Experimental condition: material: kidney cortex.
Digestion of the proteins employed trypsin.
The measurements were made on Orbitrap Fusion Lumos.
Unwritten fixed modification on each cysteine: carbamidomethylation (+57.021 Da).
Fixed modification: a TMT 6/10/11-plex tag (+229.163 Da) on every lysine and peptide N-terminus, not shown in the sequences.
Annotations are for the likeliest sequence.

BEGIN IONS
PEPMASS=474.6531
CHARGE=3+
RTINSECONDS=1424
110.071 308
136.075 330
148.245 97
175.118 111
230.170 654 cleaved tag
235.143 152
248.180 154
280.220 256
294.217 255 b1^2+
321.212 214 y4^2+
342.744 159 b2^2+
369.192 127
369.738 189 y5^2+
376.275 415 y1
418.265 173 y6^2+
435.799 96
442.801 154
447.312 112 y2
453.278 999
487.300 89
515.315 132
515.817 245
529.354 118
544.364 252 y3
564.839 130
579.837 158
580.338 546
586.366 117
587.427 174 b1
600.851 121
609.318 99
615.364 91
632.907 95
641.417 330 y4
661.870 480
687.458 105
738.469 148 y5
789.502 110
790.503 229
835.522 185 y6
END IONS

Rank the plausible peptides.
KPPPPAK
How sure: 0.99

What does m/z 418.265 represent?
Ion y6^2+ is the peak at m/z 418.265: the last 6 residues (PPPPAK), charge 2+.

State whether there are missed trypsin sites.
The peptide contains none.